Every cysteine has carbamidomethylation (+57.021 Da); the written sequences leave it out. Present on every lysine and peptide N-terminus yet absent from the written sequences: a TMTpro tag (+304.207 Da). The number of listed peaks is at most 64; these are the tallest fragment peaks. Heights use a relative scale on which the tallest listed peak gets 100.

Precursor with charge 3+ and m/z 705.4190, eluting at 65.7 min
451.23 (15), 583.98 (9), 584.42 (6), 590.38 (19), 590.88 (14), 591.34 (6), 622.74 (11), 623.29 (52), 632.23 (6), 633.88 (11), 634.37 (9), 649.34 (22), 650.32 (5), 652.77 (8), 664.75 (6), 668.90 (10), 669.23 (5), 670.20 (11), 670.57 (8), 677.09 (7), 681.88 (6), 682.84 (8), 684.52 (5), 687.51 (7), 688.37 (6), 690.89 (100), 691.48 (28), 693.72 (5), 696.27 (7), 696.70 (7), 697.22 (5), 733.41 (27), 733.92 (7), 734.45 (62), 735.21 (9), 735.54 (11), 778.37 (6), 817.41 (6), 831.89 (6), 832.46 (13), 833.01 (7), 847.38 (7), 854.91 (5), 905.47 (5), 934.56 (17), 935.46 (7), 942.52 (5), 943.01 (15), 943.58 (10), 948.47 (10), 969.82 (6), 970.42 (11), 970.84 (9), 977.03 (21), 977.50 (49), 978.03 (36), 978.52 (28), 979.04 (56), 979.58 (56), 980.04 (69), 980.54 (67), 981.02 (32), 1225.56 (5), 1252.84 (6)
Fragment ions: {"451.23": "y1", "734.45": "y3", "583.98": "y4^2+", "668.90": "y6^2+", "733.41": "y7^2+", "854.91": "y9^2+", "649.34": "b3", "778.37": "b4", "948.47": "b6", "690.89": "b7^2+", "832.46": "b9^2+", "817.41": "b5-H2O", "650.32": "b3 isotope"}
Peptide call: TQDEGLKPWK (prob. 0.99)
Mass error: -0.1 ppm; Explained intensity: 26%; Source protein: Zinc carboxypeptidase (KY5_1872c, A0A291Q522); Residues: 497-506; Organism: Streptomyces formicae; Order not shown by the fragments: Q2-D3, G5-L6, P8-W9

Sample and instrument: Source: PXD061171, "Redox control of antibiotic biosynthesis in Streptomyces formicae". The specimen is from Streptomyces formicae. Proteolysis was carried out with trypsin. Spectra were recorded on Orbitrap Eclipse using CID fragmentation. The fragment scans are low resolution (about ±0.5 m/z).